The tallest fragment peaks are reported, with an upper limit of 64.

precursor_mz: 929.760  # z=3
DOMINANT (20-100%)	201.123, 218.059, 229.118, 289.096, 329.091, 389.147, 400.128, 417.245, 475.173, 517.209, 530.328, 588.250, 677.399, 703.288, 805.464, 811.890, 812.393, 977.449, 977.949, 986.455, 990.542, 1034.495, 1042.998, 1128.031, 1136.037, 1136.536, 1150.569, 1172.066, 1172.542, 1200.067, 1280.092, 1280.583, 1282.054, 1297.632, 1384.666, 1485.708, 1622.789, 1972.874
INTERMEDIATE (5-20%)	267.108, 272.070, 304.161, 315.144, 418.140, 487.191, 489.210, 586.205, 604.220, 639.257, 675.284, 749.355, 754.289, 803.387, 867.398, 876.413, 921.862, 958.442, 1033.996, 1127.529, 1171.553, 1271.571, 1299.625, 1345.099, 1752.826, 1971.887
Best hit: VEC[+57.0215]GAWIGYEHTSFC[+57.0215]GQQFILER
How sure: 99%
Not ruled out: none
Molecular formula: C124H179N33O37S2
Calculated mass: 2786.2581 Da
Backbone bonds with an ion: 18 of 22
Observed mass: 2786.258 Da
Stretches of unproven order: V1-E2, G8-Y9, G16-Q17, E22-R23
Labelled peaks: 304.16 [y2+]; 417.25 [y3+]; 530.33 [y4+]; 677.40 [y5+]; 805.46 [y6+]; 990.54 [y8+]; 1150.57 [y9+]; 1297.63 [y10+]; 1384.67 [y11+]; 1485.71 [y12+]; 1622.79 [y13+]; 811.89 [y13++]; 876.41 [y14++]; 1971.89 [y16+]; 986.46 [y16++]; 1043.00 [y17++]; 1136.04 [y18++]; 1171.55 [y19++]; 1200.07 [y20++]; 1280.09 [y21++]; 229.12 [b2+]; 389.15 [b3+]; 517.21 [b5+]; 703.29 [b6+]; 803.39 [y13-NH3++]; 867.40 [y14-H2O++]; 977.45 [y16-H2O++]; 977.95 [y16-NH3++]; 1034.00 [y17-H2O++]; 1034.50 [y17-NH3++]; 1127.53 [y18-NH3++]; 1271.57 [y21-NH3++]; 201.12 [a2+]; 489.21 [a5+]; 218.06 [internal-C[+57.0215]G]; 267.11 [internal-EH]; 289.10 [internal-C[+57.0215]GA]; 315.14 [internal-GAW]; 418.14 [internal-EC[+57.0215]GA]; 475.17 [internal-C[+57.0215]GAW]; 487.19 [internal-GYEH]; 812.39 [y13++ 13C]; 1128.03 [y18-NH3++ 13C]; 1136.54 [y18++ 13C]; 1280.58 [y21++ 13C]

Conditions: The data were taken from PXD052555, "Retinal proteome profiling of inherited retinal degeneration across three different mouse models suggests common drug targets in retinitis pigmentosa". The origin of the sample is Mus musculus. Sample conditions: material: retina; genotype: Pde6b rd10 homozygous; health: retinitis pigmentosa model; time: postnatal day 38; setting: dark rearing to postnatal day 28, then cyclic light rearing for 9 days; sex: male. Cleaved with trypsin. For these measurements the instrument was Q Exactive and fragmentation was done by HCD.